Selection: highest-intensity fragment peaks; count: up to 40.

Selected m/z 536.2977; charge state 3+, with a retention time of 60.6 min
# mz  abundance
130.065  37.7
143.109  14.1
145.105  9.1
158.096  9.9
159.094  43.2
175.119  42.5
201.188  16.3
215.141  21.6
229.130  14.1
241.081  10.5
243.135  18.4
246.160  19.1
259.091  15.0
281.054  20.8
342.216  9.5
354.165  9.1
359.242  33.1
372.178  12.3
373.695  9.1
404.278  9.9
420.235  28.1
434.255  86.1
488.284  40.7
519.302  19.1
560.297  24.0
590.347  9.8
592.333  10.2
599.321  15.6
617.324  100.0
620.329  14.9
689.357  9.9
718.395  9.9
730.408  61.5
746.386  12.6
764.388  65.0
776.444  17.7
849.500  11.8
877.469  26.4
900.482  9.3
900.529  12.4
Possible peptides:
- [+304.2054]-EWSGLLEELAR	99%
Molecular formula: C65[13C]7H115N18[15N]O22
Precursor mass error: +2.7 ppm
Intensity explained: 73%
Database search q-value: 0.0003
Measured neutral mass: 1605.871 Da
Order not shown by the fragments: none
Peak assignments: imm. W = 159.094; y1 = 175.119; int. LE-CO = 215.141; y2-NH3 = 229.130; int. EE-H2O = 241.081; int. LE = 243.135; y2 = 246.160; int. EE = 259.091; y3-NH3 = 342.216; int. LEE-H2O = 354.165; y3 = 359.242; int. LEE = 372.178; b1 = 434.255; y4 = 488.284; a2 = 592.333; y5-H2O = 599.321; y5 = 617.324; b2 = 620.329; b3-H2O = 689.357; y6 = 730.408; b4-H2O = 746.386; b4 = 764.388; b5 = 877.469; y8 = 900.529

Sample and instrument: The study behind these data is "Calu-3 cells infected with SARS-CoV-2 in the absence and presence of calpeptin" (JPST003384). Sample organism: Homo sapiens. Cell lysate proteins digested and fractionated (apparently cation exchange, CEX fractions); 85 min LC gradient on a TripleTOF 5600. The sample: strain: Calu-3; material: cells. The peptides come from proteins digested with trypsin. Spectra were acquired on TripleTOF 5600.